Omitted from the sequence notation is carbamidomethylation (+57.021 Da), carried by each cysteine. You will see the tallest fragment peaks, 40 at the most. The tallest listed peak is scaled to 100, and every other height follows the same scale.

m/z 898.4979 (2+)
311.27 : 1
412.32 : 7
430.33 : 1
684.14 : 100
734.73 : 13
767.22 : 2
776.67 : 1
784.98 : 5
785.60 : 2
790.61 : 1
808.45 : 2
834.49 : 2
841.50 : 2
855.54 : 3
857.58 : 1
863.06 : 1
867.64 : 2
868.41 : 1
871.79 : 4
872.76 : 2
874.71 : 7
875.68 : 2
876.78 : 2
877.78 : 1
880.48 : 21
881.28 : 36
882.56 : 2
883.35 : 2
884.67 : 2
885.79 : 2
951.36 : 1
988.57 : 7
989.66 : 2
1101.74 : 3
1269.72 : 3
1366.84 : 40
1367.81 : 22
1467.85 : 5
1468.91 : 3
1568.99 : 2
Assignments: {"b4-H2O": 412.32, "y13++": 684.14, "y14++": 734.73, "y15++": 784.98, "b8": 808.45, "y8": 874.71, "y8 isotope": 875.68, "y9": 988.57, "y9 isotope": 989.66, "y10": 1101.74, "y12": 1269.72, "y13": 1366.84, "y13 isotope": 1367.81, "y14": 1467.85, "y14 isotope": 1468.91}
Proposed peptides:
#1 NLTTPPALNPLTTSISR, probability 0.99
PTMs: none; Elemental formula: C78H134N22O26; Calculated mass: 1794.9840 Da; Matched intensity: 70%; Protein match: Uncharacterized protein YBR197C (YBR197C, P38306); Residues: 66-82; Residues whose order the peaks leave open: N1-L2, P6-A7, P10-R17

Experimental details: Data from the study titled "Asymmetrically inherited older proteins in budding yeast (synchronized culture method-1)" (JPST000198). The sample was obtained from Saccharomyces cerevisiae. Experimental condition: material: mother cells; treatment: alpha-factor synchronization; time: one cell cycle after G1 release; fraction: fraction 20. The proteins had been digested by trypsin. Measured on LTQ Orbitrap. MS2 resolution: low (0.5 m/z tolerance).